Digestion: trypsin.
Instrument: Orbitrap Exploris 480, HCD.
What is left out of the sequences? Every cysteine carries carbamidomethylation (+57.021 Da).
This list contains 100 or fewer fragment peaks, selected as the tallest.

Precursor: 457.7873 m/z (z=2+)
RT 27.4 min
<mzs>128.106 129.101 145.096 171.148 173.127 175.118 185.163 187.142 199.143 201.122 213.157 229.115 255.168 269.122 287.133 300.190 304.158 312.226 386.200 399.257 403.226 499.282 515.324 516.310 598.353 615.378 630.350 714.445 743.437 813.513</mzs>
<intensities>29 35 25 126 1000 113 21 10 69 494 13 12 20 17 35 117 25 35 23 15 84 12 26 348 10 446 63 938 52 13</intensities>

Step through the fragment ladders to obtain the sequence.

Since the precursor at m/z 457.7873 has charge 2+, its neutral mass is 913.560 Da.

y ladder (C-terminus first), start = water + proton (19.018):
y1 175.118: +156.100 = R
y2 304.158: +129.040 = E
y3 403.226: +99.068 = V
y4 516.310: +113.084 = L/I
y5 615.378: +99.068 = V
y6 714.445: +99.067 = V
y7 813.513: +99.068 = V
Final y -> MH+: 101.05 = T

Reading the b ions from the N-terminus, with a proton (1.007) as the start:
b2 201.122: +200.115 = perhaps L/I + S, or T + V (order unknown)
b3 300.190: +99.068 = V
b4 399.257: +99.067 = V

Matched peptide: TVVVLVER. Calculated mass: 913.560 Da. The steps do not tell L from I, so the letters chosen there are not shown by the ladders.

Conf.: 0.99
Fragment ions:
ion	m/z
a2	173.127
y6	714.445
b2	201.122
y5	615.378
y4	516.310
int(VV-CO)	171.148
b3	300.190
y1	175.118
y3	403.226
int(VV)	199.143
int(VVL)	312.226
y2-NH3	287.133
y2	304.158
y3-NH3	386.200
int(VL-CO)	185.163
b4	399.257
int(VL)	213.157
y7	813.513
int(VE)	229.115
y4-NH3	499.282
y5-NH3	598.353